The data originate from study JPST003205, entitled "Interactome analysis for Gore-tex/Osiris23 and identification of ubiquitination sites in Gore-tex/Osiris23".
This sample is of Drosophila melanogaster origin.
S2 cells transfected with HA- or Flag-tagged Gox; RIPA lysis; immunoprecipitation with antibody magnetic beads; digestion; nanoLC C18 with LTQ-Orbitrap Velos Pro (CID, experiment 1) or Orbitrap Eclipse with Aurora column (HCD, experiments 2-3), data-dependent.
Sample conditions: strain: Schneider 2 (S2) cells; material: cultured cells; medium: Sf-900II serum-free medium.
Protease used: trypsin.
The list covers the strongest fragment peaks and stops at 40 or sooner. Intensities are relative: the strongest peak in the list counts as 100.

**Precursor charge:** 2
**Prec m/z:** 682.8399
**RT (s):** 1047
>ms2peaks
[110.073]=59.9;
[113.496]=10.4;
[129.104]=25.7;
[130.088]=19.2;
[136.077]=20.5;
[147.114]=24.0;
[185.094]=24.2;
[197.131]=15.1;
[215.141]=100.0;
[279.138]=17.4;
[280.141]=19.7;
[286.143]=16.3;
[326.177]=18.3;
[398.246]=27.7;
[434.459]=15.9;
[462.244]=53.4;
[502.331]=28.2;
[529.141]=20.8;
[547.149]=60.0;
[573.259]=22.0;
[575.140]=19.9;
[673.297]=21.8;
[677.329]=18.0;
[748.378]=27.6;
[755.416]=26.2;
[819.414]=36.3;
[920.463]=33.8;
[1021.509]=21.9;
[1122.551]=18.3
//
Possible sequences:
* EITTTAANTPAM[Oxidation]K (confidence 99%)
Elemental formula: C56H97N15O22S; Calculated monoisotopic mass: 1363.6653 Da; Bond coverage: 8 of 12; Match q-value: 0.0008; Observed mass: 1363.665 Da; Order taken from the database: E1-I2, N8-T9, P10-M12
Matched peaks:
y1-H2O 129.104
y1-NH3 130.088
y1 147.114
a2 215.141
b3-H2O 326.177
y4-CH4SO 398.246
y4 462.244
y6 677.329
y7 748.378
y8-CH4SO 755.416
y8 819.414
y9 920.463
y10 1021.509
y11 1122.551